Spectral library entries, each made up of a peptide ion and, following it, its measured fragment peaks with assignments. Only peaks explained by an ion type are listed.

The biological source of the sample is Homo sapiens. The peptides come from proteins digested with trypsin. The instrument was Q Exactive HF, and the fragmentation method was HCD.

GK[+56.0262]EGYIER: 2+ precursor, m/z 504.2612
-----
mz 86.097 intensity 73 "immonium L/I"
mz 112.087 intensity 15 "immonium R-NH3"
mz 136.076 intensity 26 "immonium Y"
mz 175.119 intensity 199 "y1"
mz 214.156 intensity 19 "a2"
mz 225.124 intensity 147 "b2-NH3"
mz 242.150 intensity 426 "b2"
mz 287.135 intensity 32 "y2-NH3"
mz 350.135 intensity 37 "EGY internal"
mz 371.192 intensity 66 "b3"
mz 400.220 intensity 26 "y3-NH3"
mz 417.250 intensity 66 "y3"
mz 466.743 intensity 16 "y7-H2O++"
mz 475.751 intensity 32 "y7++"
mz 580.308 intensity 67 "y4"
mz 637.331 intensity 549 "y5"
mz 748.363 intensity 132 "y6-H2O"
mz 766.374 intensity 1000 "y6"
-----
Probability: 0.90

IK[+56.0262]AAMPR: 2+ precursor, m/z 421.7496
-----
mz 70.066 intensity 67 "immonium P"
mz 86.097 intensity 1000 "immonium L/I"
mz 104.053 intensity 14 "immonium M"
mz 112.088 intensity 24 "immonium R-NH3"
mz 158.093 intensity 14 "y1-NH3"
mz 175.120 intensity 92 "y1"
mz 255.146 intensity 151 "y2-NH3"
mz 270.218 intensity 13 "a2"
mz 272.173 intensity 93 "y2"
mz 281.187 intensity 43 "b2-NH3"
mz 298.214 intensity 121 "b2"
mz 327.203 intensity 40 "K[+56.0262]AA internal"
mz 365.208 intensity 128 "y6++"
mz 369.250 intensity 34 "b3"
mz 403.213 intensity 43 "y3"
mz 440.287 intensity 11 "b4"
mz 474.250 intensity 194 "y4"
mz 545.288 intensity 698 "y5"
mz 729.409 intensity 117 "y6"
-----
Probability: 0.90

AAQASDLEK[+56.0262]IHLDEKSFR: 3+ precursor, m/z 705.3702
-----
mz 175.120 intensity 438 "y1"
mz 200.103 intensity 267 "AQ internal"
mz 271.142 intensity 432 "b3"
mz 314.175 intensity 128 "EK[+56.0262] internal"
mz 342.179 intensity 125 "b4"
mz 409.223 intensity 148 "y3"
mz 516.264 intensity 129 "y8++"
mz 537.317 intensity 149 "y4"
mz 572.813 intensity 121 "y9++"
mz 664.873 intensity 340 "y10++"
mz 666.357 intensity 325 "y5"
mz 720.391 intensity 167 "y11-H2O++"
mz 729.395 intensity 399 "y11++"
mz 781.384 intensity 340 "y6"
mz 785.937 intensity 404 "y12++"
mz 843.448 intensity 367 "y13++"
mz 878.461 intensity 96 "y14-NH3++"
mz 886.966 intensity 896 "y14++"
mz 894.470 intensity 452 "y7"
mz 922.488 intensity 868 "y15++"
mz 978.008 intensity 246 "y16-NH3++"
mz 1031.533 intensity 1000 "y8"
mz 1144.622 intensity 406 "y9"
-----
Probability: 0.90